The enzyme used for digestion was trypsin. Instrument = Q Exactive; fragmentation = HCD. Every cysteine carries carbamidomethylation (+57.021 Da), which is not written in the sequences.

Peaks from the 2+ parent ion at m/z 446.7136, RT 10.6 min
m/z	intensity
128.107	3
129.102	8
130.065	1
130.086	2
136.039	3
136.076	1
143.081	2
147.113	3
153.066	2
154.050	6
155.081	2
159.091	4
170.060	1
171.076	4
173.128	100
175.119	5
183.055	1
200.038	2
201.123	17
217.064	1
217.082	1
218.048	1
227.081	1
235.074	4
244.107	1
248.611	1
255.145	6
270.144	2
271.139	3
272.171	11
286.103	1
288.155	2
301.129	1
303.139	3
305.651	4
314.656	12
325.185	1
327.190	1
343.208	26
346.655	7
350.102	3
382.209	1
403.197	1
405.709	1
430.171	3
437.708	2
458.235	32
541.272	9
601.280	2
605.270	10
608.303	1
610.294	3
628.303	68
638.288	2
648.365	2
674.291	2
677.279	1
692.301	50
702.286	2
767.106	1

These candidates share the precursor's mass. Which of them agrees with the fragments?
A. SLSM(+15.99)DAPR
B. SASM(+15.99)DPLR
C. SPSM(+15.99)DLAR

A = SLSM(+15.99)DAPR. Compare the matched b and y ions: 11 for A, 2 for B and 2 for C.

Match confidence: very strong
Fragment annotation:
175.119 → y1
272.171 → y2
343.208 → y3
458.235 → y4
605.270 → y5
303.139 → y5²⁺
692.301 → y6
346.655 → y6²⁺
403.197 → y7²⁺
201.123 → b2
288.155 → b3
255.145 → y2-NH3
541.272 → y5-CH4SO
271.139 → y5-CH4SO²⁺
628.303 → y6-CH4SO
674.291 → y6-H2O
314.656 → y6-CH4SO²⁺
270.144 → b3-H2O
173.128 → a2
437.708 → prec-H2O²⁺
217.064 → SM(+15.99)-H2O internal
235.074 → SM(+15.99) internal
350.102 → SM(+15.99)D internal